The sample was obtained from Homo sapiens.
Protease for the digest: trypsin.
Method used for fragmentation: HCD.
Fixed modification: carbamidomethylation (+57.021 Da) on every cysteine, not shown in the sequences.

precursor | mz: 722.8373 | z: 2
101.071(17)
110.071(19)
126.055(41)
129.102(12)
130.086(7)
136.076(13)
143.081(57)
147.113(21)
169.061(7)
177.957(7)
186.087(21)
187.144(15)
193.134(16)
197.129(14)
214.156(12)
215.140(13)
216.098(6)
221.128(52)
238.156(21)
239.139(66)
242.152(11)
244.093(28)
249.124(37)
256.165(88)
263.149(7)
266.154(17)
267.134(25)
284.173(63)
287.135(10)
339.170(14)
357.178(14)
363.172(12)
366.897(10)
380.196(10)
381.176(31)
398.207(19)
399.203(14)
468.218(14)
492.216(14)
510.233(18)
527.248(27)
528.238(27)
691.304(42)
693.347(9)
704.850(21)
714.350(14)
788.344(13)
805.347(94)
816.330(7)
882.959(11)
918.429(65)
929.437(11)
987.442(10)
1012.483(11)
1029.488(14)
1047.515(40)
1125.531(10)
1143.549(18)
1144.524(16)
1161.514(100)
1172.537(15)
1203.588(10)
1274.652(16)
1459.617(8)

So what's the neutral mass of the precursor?
First m/z − 1.00728, then × 2: 1443.660 Da.

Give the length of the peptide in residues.
Residue count: 11.

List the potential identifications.
[Acetyl]-QLNEINYEDHK
Conf.: almost certain
Also possible: none

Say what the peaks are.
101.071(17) immonium Q
110.071(19) immonium H
126.055(41) n/a
129.102(12) y1-H2O
130.086(7) y1-NH3
136.076(13) immonium Y
143.081(57) a1
147.113(21) y1
169.061(7) n/a
177.957(7) n/a
186.087(21) n/a
187.144(15) n/a
193.134(16) n/a
197.129(14) n/a
214.156(12) n/a
215.140(13) n/a
216.098(6) int NE-CO
221.128(52) n/a
238.156(21) n/a
239.139(66) n/a
242.152(11) n/a
244.093(28) int NE
249.124(37) n/a
256.165(88) a2
263.149(7) n/a
266.154(17) b2-H2O
267.134(25) b2-NH3
284.173(63) y2
287.135(10) n/a
339.170(14) int LNE-H2O
357.178(14) int LNE
363.172(12) n/a
366.897(10) n/a
380.196(10) b3-H2O
381.176(31) b3-NH3
398.207(19) b3
399.203(14) y3
468.218(14) n/a
492.216(14) n/a
510.233(18) y4-H2O
527.248(27) b4
528.238(27) y4
691.304(42) y5
693.347(9) n/a
704.850(21) n/a
714.350(14) n/a
788.344(13) n/a
805.347(94) y6
816.330(7) n/a
882.959(11) n/a
918.429(65) y7
929.437(11) n/a
987.442(10) n/a
1012.483(11) n/a
1029.488(14) n/a
1047.515(40) n/a
1125.531(10) n/a
1143.549(18) n/a
1144.524(16) n/a
1161.514(100) b9
1172.537(15) n/a
1203.588(10) n/a
1274.652(16) n/a
1459.617(8) n/a

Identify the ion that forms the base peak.
For m/z 1161.514, the assignment is b9: the first 9 residues (QLNEINYED), charge 1+.

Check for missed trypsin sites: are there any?
None.